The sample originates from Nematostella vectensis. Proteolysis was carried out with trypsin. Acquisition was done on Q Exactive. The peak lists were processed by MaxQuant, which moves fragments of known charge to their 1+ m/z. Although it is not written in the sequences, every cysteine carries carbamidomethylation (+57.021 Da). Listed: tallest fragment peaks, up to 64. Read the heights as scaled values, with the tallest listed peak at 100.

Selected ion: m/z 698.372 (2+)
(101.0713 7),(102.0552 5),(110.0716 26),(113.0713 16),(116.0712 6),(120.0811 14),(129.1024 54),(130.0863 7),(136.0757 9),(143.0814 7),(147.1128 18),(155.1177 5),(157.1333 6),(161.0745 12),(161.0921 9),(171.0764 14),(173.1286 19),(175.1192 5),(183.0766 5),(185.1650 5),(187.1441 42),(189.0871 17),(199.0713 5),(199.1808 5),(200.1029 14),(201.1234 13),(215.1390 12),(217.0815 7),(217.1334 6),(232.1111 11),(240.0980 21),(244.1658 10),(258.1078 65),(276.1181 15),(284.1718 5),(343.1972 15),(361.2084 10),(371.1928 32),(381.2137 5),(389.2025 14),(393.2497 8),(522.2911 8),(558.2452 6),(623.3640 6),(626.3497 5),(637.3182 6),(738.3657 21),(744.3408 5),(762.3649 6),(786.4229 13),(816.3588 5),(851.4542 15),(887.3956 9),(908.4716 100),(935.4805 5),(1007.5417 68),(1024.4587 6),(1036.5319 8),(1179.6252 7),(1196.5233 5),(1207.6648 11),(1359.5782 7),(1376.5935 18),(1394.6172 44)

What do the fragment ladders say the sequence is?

With m/z 698.372 and charge 2+, the precursor has a neutral mass of 1394.729 Da.

y ladder, read from the C-terminal end, beginning with water plus a proton (19.018):
y1 147.1128: +128.0950 = K
y3 393.2497: +246.1369 = a gap that could be F + V
y4 522.2911: +129.0414 = E
y5 637.3182: +115.0271 = D
y6 738.3657: +101.0475 = T
y7 851.4542: +113.0885 = L/I
y8 908.4716: +57.0174 = G
y9 1007.5417: +99.0701 = V
y11 1207.6648: +200.1231 = a gap that could be L/I + S, or T + V
From the final y ion to the full peptide (MH+): 188.07 = a gap that could be G + M, or S + T

b fragments, read from the N-terminus, starting with one proton (1.007):
b2 189.0871: +188.0798 = a gap that could be G + M, or S + T
b3 276.1181: +87.0310 = S
b4 389.2025: +113.0844 = L/I

Result: [188.0798]SLVGLTDE[246.1369]K, incomplete where a mass is shown. L stands for leucine or isoleucine, which have the same mass.

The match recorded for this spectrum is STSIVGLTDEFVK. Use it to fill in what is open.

- ST: calculated 188.080, observed 188.0798
- FV: calculated 246.137, observed 246.1369
Peptide mass: 1394.729 Da (calculated).

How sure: high
Identified fragments:
Imm-E 102.06
Imm-F 120.08
y1-H2O 129.10
y1-NH3 130.09
y1 147.11
a2 161.09
b2-H2O 171.08
int. SI-CO 173.13
int. LT-CO 187.14
b2 189.09
int. TD-H2O 199.07
int. SI 201.12
int. LT 215.14
int. TD 217.08
b3-H2O 258.11
b3 276.12
a4 361.21
b4-H2O 371.19
b4 389.20
y3 393.25
y4 522.29
y5 637.32
y6 738.37
y7 851.45
y8 908.47
y9 1007.54
y11 1207.66